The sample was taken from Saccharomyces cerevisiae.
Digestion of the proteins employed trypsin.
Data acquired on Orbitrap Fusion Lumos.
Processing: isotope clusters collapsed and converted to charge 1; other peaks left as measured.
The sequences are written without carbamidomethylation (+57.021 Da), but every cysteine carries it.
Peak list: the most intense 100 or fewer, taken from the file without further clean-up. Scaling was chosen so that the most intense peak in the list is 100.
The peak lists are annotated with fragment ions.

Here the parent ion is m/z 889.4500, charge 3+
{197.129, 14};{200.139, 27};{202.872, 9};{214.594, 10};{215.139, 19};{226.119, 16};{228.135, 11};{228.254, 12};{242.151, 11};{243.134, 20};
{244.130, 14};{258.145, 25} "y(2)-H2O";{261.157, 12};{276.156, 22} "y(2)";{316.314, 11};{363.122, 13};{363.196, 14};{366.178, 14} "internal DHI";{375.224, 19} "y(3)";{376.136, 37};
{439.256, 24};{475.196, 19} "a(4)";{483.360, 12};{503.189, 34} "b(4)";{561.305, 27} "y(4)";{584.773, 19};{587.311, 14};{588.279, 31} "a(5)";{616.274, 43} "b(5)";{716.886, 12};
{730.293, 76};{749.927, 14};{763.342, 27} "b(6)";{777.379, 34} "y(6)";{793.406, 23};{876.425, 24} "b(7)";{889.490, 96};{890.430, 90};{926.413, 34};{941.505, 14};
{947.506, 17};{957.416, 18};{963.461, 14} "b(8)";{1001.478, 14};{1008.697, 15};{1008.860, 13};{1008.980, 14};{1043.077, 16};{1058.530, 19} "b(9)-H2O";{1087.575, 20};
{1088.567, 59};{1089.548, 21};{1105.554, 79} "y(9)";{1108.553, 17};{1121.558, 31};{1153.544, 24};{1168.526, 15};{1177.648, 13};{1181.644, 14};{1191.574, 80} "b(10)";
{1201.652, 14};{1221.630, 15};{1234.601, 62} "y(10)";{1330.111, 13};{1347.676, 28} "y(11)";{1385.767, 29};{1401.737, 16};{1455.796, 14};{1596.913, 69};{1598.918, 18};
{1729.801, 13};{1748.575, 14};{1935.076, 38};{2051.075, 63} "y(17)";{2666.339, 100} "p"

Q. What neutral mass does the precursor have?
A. The m/z less the proton mass (1.00728), all multiplied by 3, is 2665.328 Da.

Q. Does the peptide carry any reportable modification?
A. No.

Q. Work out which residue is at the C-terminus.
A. Residue: lysine (K).

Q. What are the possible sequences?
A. YSDHIFLSLDKLESQISEWVEK
Probability correct: 99%
Close rivals: -